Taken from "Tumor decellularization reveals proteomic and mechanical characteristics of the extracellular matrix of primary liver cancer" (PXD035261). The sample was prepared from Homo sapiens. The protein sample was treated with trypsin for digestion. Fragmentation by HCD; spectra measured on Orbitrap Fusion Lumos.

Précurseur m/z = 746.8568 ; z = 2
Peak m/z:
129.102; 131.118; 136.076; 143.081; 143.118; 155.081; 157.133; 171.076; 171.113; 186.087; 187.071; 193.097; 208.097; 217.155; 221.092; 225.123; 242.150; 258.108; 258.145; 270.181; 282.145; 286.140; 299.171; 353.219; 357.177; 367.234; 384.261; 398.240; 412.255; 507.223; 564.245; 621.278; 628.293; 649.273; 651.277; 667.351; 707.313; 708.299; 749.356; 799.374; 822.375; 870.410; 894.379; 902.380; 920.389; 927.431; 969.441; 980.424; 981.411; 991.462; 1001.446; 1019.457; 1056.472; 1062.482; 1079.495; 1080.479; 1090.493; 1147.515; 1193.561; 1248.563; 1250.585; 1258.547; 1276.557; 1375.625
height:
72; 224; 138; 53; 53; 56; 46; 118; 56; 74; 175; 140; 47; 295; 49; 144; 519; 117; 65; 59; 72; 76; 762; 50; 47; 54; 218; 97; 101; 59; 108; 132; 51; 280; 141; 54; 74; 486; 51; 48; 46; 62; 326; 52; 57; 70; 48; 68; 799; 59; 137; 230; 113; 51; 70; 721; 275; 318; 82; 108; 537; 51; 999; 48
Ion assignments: 217.155 is y2, 221.092 is b2, 649.273 is b6, 920.389 is b9, 1019.457 is b10, 1090.493 is b11, 1147.515 is b12, 1276.557 is b13, 1375.625 is b14, 902.380 is b9-H2O, 1001.446 is b10-H2O, 1258.547 is b13-H2O, 193.097 is a2, 621.278 is a6, 991.462 is a10, 1248.563 is a13, 258.108 is internal AGE, 258.145 is internal SVA, 286.140 is internal GEV, 357.177 is internal VAGE, 136.076 is immonium Y
Likeliest peptide: GYSFGHPSSVAGEVV (near certain)
Molecular formula: C67H97N17O22
Mass error: -0.2 ppm
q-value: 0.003
From protein: Carbamoyl-phosphate synthase [ammonia], mitochondrial (CPS1, P31327)
Location: 58-72
Neutral mass: 1491.699 Da
Stretches of unproven order: G1-Y2, S3-H6, P7-S9